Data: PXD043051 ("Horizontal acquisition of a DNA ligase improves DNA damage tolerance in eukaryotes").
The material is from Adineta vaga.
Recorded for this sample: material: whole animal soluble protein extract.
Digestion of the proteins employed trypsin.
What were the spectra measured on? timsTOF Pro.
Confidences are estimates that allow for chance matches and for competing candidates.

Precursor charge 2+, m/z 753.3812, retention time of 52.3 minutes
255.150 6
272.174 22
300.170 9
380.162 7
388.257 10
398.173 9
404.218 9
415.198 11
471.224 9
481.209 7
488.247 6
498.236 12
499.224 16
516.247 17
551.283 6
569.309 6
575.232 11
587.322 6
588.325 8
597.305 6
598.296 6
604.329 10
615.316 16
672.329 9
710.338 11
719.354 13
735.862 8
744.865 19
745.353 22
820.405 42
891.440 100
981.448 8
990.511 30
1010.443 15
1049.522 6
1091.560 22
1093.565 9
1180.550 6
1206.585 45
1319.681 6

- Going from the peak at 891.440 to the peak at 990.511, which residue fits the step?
  A residue mass of 99.068, that of valine (V), matches the observed gap of 99.071.

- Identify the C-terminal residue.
  Lysine, written K.

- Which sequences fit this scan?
  #1 WIDTVATDSEAAVK (prob. 0.99)

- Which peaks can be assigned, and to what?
  - y9, 891.440
- y12, 1206.585
- y8, 820.405
- y10, 990.511
- y11, 1091.560
- a2, 272.174
- precursor-NH3++, 744.865
- b4, 516.247
- b5, 615.316
- y7, 719.354
- b4-H2O, 498.236
- b3, 415.198
- y4, 388.257
- y6, 604.329
- b2, 300.170
- a4, 488.247
- b5-H2O, 597.305
- a5, 587.322
- y13, 1319.681

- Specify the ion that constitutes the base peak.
  Assignment for m/z 891.440: y9, i.e. the last 9 residues (ATDSEAAVK), charge 1+.